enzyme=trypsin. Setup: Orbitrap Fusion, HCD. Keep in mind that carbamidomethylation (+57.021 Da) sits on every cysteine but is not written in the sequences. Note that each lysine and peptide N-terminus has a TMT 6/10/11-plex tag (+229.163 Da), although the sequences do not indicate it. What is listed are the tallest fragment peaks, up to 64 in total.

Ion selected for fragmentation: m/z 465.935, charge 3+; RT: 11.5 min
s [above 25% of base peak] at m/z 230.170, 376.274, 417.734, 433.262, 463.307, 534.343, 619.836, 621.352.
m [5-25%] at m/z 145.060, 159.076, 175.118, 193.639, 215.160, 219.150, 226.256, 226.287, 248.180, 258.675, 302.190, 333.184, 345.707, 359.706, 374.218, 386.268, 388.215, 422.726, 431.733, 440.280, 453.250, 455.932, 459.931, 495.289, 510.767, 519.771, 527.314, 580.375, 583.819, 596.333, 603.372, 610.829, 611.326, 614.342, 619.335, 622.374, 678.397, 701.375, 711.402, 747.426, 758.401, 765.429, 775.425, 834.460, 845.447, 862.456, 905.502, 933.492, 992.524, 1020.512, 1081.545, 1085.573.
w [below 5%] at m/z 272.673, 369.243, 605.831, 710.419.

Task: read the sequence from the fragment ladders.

The precursor is at m/z 465.935, its charge is 3+, and its neutral mass is 1394.783 Da.

y fragments, read from the C-terminus, starting with one water and one proton (19.018):
y1 376.274: +357.256 = K(+229.16)
y2 463.307: +87.033 = S
y3 534.343: +71.036 = A
y5 678.397: +144.054 = perhaps G + S (order unknown)
y6 765.429: +87.032 = S
The whole peptide (MH+) lies 630.36 above the last y ion, matching an unassigned stretch

Reading the b ions from the N-terminus, with a proton (1.007) as the start:
b1 386.268: +385.261 = R with the terminal +229.16
b 775.425: +389.157 = an unassigned stretch
b 862.456: +87.031 = S
b 933.492: +71.036 = A
Subtracting water and the last b ion from MH+: 444.29 = perhaps K(+229.16) + S (order unknown)

From b 386.268, y 765.429 and the neutral mass: 245.10 = perhaps M + N (order unknown)
From b 775.425, y 678.397 and the neutral mass: 57.02 = G

Putting the steps together: R<245.10>SGSASK. This is not a full sequence.

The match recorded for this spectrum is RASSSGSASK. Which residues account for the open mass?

The gap of 245.10 is ASS, calculated 245.101.
Its calculated mass is 1394.788 Da, and the precursor gives 1394.783.

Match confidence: 99%
Peak identities:
- 145.06: int. SG
- 159.08: int. AS
- 193.64: b1²⁺
- 230.17: tag ion
- 272.67: b3²⁺
- 359.71: b5²⁺
- 376.27: y1
- 386.27: b1
- 388.22: b6²⁺
- 422.73: b7-H2O²⁺
- 431.73: b7²⁺
- 440.28: b2-NH3
- 459.93: parent-H2O³⁺
- 463.31: y2
- 510.77: b9²⁺
- 527.31: b3-NH3
- 534.34: y3
- 614.34: b4-NH3
- 678.40: y5
- 701.38: b5-NH3
- 747.43: a6
- 758.40: b6-NH3
- 765.43: y6
- 775.43: b6
- 834.46: a7
- 862.46: b7
- 905.50: a8
- 933.49: b8
- 992.52: y9-H2O